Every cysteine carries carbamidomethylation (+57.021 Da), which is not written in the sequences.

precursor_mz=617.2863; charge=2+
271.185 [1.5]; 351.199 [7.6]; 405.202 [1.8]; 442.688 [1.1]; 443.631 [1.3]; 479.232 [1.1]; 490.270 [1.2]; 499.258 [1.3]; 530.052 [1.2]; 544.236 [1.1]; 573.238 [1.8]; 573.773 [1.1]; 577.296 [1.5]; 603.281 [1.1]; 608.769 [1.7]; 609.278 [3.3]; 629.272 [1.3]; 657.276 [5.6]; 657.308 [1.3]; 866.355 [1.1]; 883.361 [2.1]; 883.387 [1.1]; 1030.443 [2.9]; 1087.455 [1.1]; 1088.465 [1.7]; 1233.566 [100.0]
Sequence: RPNECPEFGK
Assignment confidence: 99%
Modified residues: only the fixed ones; Precursor error: -2.2 ppm; Share of listed intensity explained: 85%; Backbone bonds with an ion: 5 of 9; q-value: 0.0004; Protein match: Hydrogenase expression/formation protein HypD (Fjoh_3912, A5FCZ4); Organism: Flavobacterium johnsoniae; Precursor neutral mass: 1232.558 Da; Stretches of unproven order: R1-N3, E4-C5, P6-E7
Explained peaks:
1233.566: p
351.199: y3
657.276: b5
1030.443: b8
883.361: b7
608.769: p-NH3++
577.296: y5
544.236: b9++
1087.455: b9
866.355: y7
479.232: b4-H2O

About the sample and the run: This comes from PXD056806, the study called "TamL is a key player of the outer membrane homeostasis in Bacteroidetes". In terms of species, the sample is from Flavobacterium johnsoniae. Experimental condition: medium: CYE medium. The proteins had been digested by trypsin. The measurements were made on timsTOF Pro.